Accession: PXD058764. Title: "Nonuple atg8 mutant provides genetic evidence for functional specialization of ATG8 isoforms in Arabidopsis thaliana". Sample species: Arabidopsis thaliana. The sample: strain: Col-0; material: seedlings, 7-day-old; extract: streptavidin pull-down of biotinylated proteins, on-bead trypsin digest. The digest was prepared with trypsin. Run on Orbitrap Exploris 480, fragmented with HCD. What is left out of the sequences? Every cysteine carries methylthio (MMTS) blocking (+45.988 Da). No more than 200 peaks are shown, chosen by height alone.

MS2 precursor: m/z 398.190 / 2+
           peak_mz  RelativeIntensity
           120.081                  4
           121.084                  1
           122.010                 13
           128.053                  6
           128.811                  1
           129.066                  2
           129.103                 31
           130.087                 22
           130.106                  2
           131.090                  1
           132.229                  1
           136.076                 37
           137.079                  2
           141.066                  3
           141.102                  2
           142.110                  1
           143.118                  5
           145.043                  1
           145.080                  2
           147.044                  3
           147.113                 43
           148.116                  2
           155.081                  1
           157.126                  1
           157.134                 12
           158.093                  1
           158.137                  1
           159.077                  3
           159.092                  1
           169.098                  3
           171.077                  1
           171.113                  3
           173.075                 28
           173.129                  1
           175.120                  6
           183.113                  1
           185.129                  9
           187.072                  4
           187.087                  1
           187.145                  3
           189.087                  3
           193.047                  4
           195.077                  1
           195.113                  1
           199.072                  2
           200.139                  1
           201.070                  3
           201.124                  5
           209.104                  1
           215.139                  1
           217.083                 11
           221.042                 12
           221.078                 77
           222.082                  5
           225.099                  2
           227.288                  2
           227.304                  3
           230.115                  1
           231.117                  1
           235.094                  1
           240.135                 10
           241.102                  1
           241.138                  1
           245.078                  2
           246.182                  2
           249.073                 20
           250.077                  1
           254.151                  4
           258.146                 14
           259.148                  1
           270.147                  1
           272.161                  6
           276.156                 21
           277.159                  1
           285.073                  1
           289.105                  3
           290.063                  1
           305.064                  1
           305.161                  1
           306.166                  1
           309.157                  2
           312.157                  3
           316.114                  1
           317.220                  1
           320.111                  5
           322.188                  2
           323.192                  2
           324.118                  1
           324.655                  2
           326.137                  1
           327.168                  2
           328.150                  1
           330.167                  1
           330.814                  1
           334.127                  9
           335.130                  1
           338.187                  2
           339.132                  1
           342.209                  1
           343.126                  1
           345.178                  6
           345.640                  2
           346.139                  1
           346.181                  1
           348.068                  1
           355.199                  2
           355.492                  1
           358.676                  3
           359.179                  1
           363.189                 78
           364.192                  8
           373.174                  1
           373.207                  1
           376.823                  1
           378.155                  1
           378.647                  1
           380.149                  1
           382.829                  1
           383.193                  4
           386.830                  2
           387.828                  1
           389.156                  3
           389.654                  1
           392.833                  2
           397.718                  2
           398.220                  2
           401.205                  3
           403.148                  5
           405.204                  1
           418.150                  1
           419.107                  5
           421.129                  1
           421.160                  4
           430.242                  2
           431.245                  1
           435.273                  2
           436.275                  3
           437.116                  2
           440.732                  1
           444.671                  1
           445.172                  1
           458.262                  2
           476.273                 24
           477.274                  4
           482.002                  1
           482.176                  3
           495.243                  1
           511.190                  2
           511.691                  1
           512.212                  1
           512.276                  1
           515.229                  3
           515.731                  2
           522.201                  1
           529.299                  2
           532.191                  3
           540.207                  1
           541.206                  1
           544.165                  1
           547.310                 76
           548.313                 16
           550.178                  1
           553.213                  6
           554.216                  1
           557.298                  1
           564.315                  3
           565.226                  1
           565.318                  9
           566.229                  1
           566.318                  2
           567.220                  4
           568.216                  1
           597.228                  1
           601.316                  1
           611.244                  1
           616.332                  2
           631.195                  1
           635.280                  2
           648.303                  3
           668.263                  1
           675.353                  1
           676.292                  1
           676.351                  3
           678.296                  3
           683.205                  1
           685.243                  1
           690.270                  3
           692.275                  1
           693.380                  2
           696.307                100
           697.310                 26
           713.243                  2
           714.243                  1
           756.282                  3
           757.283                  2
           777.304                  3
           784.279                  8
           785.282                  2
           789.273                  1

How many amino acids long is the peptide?
It contains 7 residues.

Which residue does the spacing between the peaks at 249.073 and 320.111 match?
Between the peaks lies a gap of 71.038, matching alanine (A), for which the residue mass is 71.037.

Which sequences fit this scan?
{"VCAISEK": "99%"}

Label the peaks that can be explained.
y6 696.307
y3 363.189
a2 221.078
y5 547.310
y1 147.113
y1-H2O 129.103
y6 iso1 697.310
y4 476.273
y1-NH3 130.087
y2 276.156
b2 249.073
y5 iso1 548.313
y2-H2O 258.146
int(AI-CO) 157.134
int(CA) 221.042
int(SE) 217.083
int(AI) 185.129
int(CAI) 334.127
y3 iso1 364.192
y3-H2O 345.178
int(AIS) 272.161
b3 320.111
a2 iso1 222.082
int(IS) 201.124
int(CAIS) 421.160
int(AIS-H2O) 254.151
int(CA-CO) 193.047
y4 iso1 477.274
y6-H2O 678.296
int(SE-CO) 189.087
int(ISE-H2O) 312.157
int(AISE) 401.205
int(SE-H2O) 199.072
y5-H2O 529.299
y4-H2O 458.262
y1 iso1 148.116
y1-H2O iso1 130.106
y2-H2O iso1 259.148
y1-NH3 iso1 131.090
int(IS-H2O) 183.113
b2 iso1 250.077
int(ISE) 330.167
int(IS-CO) 173.129
y2 iso1 277.159
int(CAI) iso1 335.130
int(AI-CO) iso1 158.137
y3-H2O iso1 346.181

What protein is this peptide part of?
Probable aldo-keto reductase 4 (At1g60710, Q93ZN2), residues 253 to 259 (shared; other genes: 3).

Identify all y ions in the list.
y1, y2, y3, y4, y5 and y6.

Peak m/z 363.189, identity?
Assignment for m/z 363.189: y3, i.e. the last 3 residues (SEK), charge 1+.